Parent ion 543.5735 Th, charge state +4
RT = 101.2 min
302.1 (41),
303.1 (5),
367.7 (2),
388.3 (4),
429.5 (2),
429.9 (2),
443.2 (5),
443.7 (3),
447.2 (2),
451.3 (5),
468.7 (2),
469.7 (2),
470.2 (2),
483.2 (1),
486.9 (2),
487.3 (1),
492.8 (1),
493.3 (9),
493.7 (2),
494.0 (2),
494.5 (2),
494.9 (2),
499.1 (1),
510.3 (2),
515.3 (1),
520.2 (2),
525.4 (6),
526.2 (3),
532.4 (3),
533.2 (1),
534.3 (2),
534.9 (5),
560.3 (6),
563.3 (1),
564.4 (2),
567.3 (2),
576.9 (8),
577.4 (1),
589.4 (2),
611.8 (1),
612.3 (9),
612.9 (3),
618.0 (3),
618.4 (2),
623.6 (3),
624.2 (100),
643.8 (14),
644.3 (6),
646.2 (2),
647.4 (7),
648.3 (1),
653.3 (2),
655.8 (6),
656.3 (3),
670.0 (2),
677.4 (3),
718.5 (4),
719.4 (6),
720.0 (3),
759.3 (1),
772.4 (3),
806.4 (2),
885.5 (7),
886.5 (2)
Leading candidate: [TMTpro]-AALPDLPGLADVK[TMTpro]PW
How sure: 99%
Error: +0.1 ppm
Matched intensity: 29%
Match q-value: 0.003
Measured neutral mass: 2170.265 Da
Marked peaks: 302.1: y_2, 532.4: a_3, 560.3: b_3, 576.9: b_9++, 612.3: b_10++, 643.8: y_9++, 670.0: b_11++, 719.4: b_12++, 772.4: b_5, 885.5: b_6, 886.5: b_6 iso1

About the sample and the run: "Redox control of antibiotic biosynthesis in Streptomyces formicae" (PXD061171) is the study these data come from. Source species: Streptomyces formicae. Recorded for this sample: material: whole-cell biomass; medium: SFM agar; time: 5 days growth. Protein digestion was performed with trypsin. Recorded with CID fragmentation (instrument: Orbitrap Eclipse). MS2 resolution: low (0.5 m/z tolerance).